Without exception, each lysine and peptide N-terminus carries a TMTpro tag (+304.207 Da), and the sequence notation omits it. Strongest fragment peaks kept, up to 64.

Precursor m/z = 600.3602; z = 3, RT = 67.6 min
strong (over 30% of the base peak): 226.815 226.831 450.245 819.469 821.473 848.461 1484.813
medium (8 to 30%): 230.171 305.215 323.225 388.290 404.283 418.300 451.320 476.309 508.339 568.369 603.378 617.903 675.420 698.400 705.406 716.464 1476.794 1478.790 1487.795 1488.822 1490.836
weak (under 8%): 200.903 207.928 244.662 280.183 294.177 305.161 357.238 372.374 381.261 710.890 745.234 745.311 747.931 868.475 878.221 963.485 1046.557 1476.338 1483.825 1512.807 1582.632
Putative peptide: VKDAIVDQFR - firm
Modified residues: only the fixed ones | Elemental formula: C69[13C]14H137N17[15N]4O22 | Bond coverage: 6 of 9 | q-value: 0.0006 | Protein match: Putative N6-adenine-specific DNA methylase (Bd0946, Q6MPB2) | Species: Bdellovibrio bacteriovorus | Measured neutral mass: 1798.059 Da
Peak labels: 305.16 [y2-17]; 305.22 [intact tag]; 404.28 [b1]; 450.25 [y3]; 476.31 [b3(2+)]; 568.37 [b5(2+)]; 617.90 [b6(2+)]; 675.42 [b7(2+)]; 698.40 [y9(2+)]; 848.46 [y7]; 963.49 [y8]

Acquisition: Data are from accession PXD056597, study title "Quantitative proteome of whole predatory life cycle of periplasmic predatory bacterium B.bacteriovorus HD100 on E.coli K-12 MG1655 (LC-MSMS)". The sample is from Bdellovibrio bacteriovorus HD100. Sample conditions: strain: HD100 and K-12 MG1655; material: cell pellet; genotype: wild type; medium: Ca/HEPES buffer. Protein digestion was performed with trypsin. Measurements were performed with Orbitrap Fusion Lumos as the instrument.